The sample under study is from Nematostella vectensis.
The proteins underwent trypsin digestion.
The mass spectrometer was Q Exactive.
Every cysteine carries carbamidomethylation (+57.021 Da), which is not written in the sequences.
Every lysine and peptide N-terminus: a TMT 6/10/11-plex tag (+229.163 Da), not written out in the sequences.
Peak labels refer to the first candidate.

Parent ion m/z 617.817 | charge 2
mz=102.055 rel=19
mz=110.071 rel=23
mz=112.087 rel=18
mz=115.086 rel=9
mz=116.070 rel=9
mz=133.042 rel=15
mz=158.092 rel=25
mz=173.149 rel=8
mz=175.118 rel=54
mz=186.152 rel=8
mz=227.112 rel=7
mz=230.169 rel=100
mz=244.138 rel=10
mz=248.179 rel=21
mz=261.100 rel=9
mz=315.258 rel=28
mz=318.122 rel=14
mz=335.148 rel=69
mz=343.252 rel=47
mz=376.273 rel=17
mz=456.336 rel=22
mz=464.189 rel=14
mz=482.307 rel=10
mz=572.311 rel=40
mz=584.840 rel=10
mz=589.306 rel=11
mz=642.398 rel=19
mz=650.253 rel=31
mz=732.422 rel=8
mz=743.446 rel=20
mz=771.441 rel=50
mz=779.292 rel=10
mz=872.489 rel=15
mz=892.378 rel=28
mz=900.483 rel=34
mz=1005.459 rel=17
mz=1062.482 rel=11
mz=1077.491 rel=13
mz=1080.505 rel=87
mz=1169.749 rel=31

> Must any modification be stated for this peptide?
No, none to report.

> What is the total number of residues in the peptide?
8 residues.

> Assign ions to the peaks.
102.055 Imm-E | 112.087 Imm-R-17 | 133.042 Imm-C(cam) | 158.092 y1-17 | 175.118 y1 | 230.169 tag ion | 315.258 a1 | 318.122 y2-17 | 335.148 y2 | 343.252 b1 | 456.336 b2 | 464.189 y3 | 642.398 b4 | 650.253 y5 | 743.446 a5 | 771.441 b5 | 779.292 y6 | 872.489 a6 | 892.378 y7 | 900.483 b6

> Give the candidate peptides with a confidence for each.
#1 LLEGEECR	99%

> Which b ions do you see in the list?
b1, b2, b4, b5 and b6.